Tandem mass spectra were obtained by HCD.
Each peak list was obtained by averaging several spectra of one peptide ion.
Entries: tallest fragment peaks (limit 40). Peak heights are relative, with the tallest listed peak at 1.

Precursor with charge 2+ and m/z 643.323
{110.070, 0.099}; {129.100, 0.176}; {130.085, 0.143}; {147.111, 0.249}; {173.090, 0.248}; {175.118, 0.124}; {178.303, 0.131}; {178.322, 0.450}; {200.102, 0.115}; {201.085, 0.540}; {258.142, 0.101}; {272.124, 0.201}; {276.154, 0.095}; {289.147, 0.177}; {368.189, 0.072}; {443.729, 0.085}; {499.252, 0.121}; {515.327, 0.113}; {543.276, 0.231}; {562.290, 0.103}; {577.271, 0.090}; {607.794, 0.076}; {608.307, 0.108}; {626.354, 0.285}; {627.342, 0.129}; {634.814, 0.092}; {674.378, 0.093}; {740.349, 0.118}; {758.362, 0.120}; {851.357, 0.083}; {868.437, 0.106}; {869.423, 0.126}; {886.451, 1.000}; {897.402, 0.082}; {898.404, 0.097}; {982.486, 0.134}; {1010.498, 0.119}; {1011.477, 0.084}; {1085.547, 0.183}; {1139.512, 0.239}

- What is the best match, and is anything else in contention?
  AEAQPDREIEK [confident]

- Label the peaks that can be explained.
  147.111 = y1+, 276.154 = y2+, 674.378 = y5+, 886.451 = y7+, 443.729 = y7++, 1085.547 = y9+, 543.276 = y9++, 607.794 = y10++, 201.085 = b2+, 272.124 = b3+, 897.402 = b8+, 1010.498 = b9+, 1139.512 = b10+, 129.100 = y1-H2O+, 130.085 = y1-NH3+, 258.142 = y2-H2O+, 868.437 = y7-H2O+, 869.423 = y7-NH3+, 499.252 = y8-NH3++, 173.090 = a2+, 982.486 = a9+, 634.814 = precursor-NH3++, 200.102 = int. AQ, 740.349 = int. PDREIE